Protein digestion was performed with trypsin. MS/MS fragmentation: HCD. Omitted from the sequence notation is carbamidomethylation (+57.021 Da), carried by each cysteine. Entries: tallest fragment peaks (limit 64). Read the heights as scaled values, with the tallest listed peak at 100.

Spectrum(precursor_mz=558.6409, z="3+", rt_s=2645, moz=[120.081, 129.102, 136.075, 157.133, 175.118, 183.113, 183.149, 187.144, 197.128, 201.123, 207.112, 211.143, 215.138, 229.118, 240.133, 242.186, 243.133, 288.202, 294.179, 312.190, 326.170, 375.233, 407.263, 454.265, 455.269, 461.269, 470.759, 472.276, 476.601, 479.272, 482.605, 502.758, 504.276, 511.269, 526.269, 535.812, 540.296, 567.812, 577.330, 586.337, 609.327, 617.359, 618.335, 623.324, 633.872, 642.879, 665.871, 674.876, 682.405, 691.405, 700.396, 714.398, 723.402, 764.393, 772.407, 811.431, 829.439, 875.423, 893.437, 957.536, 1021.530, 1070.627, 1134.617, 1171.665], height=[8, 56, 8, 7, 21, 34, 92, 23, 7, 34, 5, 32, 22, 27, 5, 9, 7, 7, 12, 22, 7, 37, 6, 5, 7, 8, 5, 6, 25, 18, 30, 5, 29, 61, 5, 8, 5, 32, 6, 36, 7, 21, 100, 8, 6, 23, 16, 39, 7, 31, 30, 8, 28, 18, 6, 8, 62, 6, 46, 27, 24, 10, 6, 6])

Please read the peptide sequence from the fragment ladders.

The precursor m/z of 558.6409 at charge 3+ translates to a neutral mass of 1672.901 Da.

Reading from the C-terminal end, the y series starts at water plus a proton (19.018):
y1 175.118: +156.100 = R
y2 288.202: +113.084 = L/I
y3 375.233: +87.031 = S
y4 504.276: +129.043 = E
y5 617.359: +113.083 = L/I
y6 764.393: +147.034 = M(+15.99)
y7 893.437: +129.044 = E
y8 1021.530: +128.093 = K
y9 1134.617: +113.087 = L/I
Subtracting the last y ion from MH+: 539.29 = unidentified residues

The b series goes from the N-terminus, and its starting value is a proton (1.007):
b2 229.118: +228.111 = a gap (could be D + L/I, or E + V, or M + P, in either order)
b3 326.170: +97.052 = P
b5 540.296: +214.126 = a gap (could be L/I + T, in either order)

The steps fix {228.111}P{214.126}LKEM[Oxidation]LESLR, where a mass stands for residues that they leave open. Each L may be isoleucine.

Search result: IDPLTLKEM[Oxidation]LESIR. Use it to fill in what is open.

The gap of 228.111 is ID, calculated 228.111.
The gap of 214.126 is LT, calculated 214.132.
Peptide mass: 1672.907 Da (calculated).

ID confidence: 0.99
Peak annotations:
y10^2	618.335
internal PL-CO	183.149
y7-CH4SO	829.439
y8^2	511.269
y7	893.437
y11^2	674.876
y3	375.233
y10-CH4SO^2	586.337
a2	201.123
y9^2	567.812
internal PL	211.143
y12-CH4SO^2	691.405
y6-CH4SO	700.396
y12^3	482.605
y4	504.276
y12^2	723.402
y8-CH4SO	957.536
b2	229.118
y8	1021.530
y11-CH4SO^2	642.879
internal LT-CO	187.144
internal PLT	312.190
internal LT	215.138
y1	175.118
y5	617.359
y6	764.393
y8-CH4SO^2	479.272
y11-H2O^2	665.871
internal PLT-H2O	294.179
internal LK	242.186
y9-CH4SO^2	535.812
y12-H2O^2	714.398
internal LT-H2O	197.128
b3	326.170
y10-H2O^2	609.327
internal LE	243.133
y2	288.202
y7-H2O	875.423
internal TLKE	472.276
y10-CH4SO	1171.665
y9	1134.617
y13-NH3^2	772.407
b5	540.296
y8-NH3^2	502.758